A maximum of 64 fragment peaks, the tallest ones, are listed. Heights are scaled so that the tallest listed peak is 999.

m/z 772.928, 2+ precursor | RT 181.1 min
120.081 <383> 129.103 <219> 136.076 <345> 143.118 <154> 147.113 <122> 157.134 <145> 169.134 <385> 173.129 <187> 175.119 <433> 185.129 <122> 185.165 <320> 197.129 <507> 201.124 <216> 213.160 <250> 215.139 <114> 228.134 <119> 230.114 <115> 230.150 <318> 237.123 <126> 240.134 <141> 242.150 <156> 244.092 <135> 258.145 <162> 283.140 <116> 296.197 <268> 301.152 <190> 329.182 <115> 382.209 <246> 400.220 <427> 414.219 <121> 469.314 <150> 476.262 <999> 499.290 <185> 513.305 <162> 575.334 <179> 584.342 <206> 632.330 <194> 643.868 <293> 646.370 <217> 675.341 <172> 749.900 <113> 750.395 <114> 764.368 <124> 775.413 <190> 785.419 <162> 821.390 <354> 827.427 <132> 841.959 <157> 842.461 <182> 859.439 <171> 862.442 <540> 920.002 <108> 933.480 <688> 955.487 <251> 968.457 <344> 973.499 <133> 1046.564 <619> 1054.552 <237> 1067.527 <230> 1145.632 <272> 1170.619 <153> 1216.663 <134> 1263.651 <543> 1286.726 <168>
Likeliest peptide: VSAAAVLASEAVPGFR (0.99)
Modified residues: none
Elemental formula: C69H113N19O21
Share of listed intensity explained: 54%
Bonds covered: 11 of 15
Order not fixed by the main ion series: V1-A3, P13-F15
Interpreted peaks: 175.119: y1 | 476.262: y4 | 575.334: y5 | 646.370: y6 | 775.413: y7 | 862.442: y8 | 933.480: y9 | 1046.564: y10 | 1145.632: y11 | 1216.663: y12 | 258.145: b3 | 329.182: b4 | 400.220: b5 | 499.290: b6 | 240.134: b3-H2O | 382.209: b5-H2O | 230.150: a3 | 157.134: internal-LA-CO | 169.134: internal-VP-CO | 185.129: internal-LA | 185.165: internal-VL-CO | 197.129: internal-VP | 213.160: internal-VL | 230.114: internal-SAA | 242.150: internal-AAV | 301.152: internal-SAAA | 120.081: Imm-F

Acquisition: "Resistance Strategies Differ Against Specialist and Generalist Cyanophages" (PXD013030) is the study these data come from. Recorded for this sample: organism: Synechococcus; treatment: cyanophage infection. The peptides result from digestion with trypsin. Spectra were recorded on Q Exactive using HCD fragmentation.